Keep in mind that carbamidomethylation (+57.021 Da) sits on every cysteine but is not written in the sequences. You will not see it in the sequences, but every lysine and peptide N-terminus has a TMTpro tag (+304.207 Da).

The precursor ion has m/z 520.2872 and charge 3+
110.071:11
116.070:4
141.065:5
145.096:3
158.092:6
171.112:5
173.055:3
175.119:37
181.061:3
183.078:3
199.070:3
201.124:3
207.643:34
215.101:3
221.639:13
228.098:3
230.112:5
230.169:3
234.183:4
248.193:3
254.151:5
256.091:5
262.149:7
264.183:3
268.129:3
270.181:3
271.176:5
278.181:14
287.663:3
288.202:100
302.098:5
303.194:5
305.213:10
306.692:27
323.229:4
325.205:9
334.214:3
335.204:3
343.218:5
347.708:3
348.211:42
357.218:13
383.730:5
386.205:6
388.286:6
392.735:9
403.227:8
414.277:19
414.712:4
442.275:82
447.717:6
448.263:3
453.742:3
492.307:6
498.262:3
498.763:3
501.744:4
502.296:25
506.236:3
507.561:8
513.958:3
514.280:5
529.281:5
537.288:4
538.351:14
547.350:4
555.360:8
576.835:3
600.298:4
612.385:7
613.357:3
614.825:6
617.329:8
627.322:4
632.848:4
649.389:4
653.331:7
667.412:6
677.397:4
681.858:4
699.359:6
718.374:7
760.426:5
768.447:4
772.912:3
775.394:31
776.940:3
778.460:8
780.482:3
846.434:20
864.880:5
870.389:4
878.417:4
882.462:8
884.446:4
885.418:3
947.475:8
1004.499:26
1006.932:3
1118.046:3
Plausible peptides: {"HLGTAGTDVDLR": 0.99}
Chemical formula: C60[13C]7H112N18[15N]2O22
Theoretical neutral mass: 1557.8436 Da
Mass error: -2.4 ppm
Explained intensity: 65%
Bonds covered: 11 of 11
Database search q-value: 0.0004
Protein: FH1/FH2 domain-containing protein 1 (FHOD1, Q9Y613)
Location: 313-324
Neutral mass: 1557.840 Da
Residues the ladder does not order: none
Peak annotations:
- y(1), 175.119
- y(2), 288.202
- y(3), 403.227
- y(4), 502.296
- y(5), 617.329
- y(6), 718.374
- y(7), 775.394
- y(8), 846.434
- y(9), 947.475
- y(10), 1004.499
- b(1), 442.275
- b(1)^2, 221.639
- b(2), 555.360
- b(2)^2, 278.181
- b(3), 612.385
- b(3)^2, 306.692
- b(4)^2, 357.218
- b(5)^2, 392.735
- b(8)^2, 529.281
- y(1)-NH3, 158.092
- y(2)-NH3, 271.176
- y(3)-NH3, 386.205
- y(5)-NH3, 600.298
- y(8)-H2O^2, 414.712
- b(4)-H2O^2, 348.211
- b(5)-H2O^2, 383.730
- b(10)-H2O^2, 627.322
- a(1), 414.277
- precursor-H2O^3, 514.280
- int. LG, 171.112
- int. DV, 215.101
- int. GTA, 230.112
- imm(H), 110.071
- cleaved tag, 305.213

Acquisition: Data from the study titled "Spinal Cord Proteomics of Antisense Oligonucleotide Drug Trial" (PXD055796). Source species: Homo sapiens. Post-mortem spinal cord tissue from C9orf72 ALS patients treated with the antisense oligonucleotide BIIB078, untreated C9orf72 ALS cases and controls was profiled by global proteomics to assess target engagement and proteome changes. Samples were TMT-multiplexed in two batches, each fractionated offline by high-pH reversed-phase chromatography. Conditions of this sample: run type: fraction series; material: spinal cord tissue; extract: high-pH reversed-phase peptide fraction; fraction: 58. enzyme=trypsin. The peptide ions were fragmented by HCD; the mass spectrometer was Orbitrap Astral.